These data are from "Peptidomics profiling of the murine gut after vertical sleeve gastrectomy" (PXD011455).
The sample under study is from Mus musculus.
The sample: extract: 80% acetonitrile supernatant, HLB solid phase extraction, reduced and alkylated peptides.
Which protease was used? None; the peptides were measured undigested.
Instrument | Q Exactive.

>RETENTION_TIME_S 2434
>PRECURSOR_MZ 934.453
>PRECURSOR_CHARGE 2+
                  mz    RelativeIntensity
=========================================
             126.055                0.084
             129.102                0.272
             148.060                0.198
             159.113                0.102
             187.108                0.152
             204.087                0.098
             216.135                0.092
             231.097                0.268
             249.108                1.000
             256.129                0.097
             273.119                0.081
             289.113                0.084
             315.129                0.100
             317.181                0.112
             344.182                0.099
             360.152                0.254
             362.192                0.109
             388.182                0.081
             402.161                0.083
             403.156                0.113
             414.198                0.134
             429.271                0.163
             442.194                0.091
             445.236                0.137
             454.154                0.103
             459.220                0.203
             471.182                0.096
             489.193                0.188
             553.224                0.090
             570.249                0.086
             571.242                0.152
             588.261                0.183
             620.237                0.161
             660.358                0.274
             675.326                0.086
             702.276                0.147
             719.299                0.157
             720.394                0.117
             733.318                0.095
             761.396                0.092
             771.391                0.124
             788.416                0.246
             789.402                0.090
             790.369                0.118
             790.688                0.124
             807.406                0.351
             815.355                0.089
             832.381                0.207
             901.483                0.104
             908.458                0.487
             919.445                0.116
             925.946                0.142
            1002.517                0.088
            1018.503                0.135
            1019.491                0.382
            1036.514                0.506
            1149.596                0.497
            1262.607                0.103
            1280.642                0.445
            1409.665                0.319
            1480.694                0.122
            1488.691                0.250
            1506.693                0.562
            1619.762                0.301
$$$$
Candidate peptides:
- VSSNAEMIQTSKTEITE 99%
Chemical formula: C76H130N20O32S | Bond coverage: 11 of 16 | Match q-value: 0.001 | Species: Mus musculus | Measured neutral mass: 1866.891 Da
Peaks accounted for:
148.060: y1
159.113: a2
187.108: b2
216.135: int. SK
231.097: y2-H2O
249.108: y2
256.129: b3-H2O
273.119: int. SNA
289.113: int. SSN
315.129: int. NAE
317.181: int. TSK
344.182: y3-H2O
360.152: int. SSNA
362.192: y3
388.182: b4
402.161: int. SNAE
442.194: b5-NH3
459.220: b5
570.249: b6-H2O
571.242: b6-NH3
588.261: b6
702.276: b7-NH3
719.299: b7
789.402: y7-H2O
790.369: y7-NH3
807.406: y7
815.355: b8-NH3
832.381: b8
908.458: y8
925.946: precursor-NH3^2+
1018.503: y9-H2O
1019.491: y9-NH3
1036.514: y9
1149.596: y10
1262.607: y11-H2O
1280.642: y11
1409.665: y12
1480.694: y13
1488.691: b14-H2O
1506.693: b14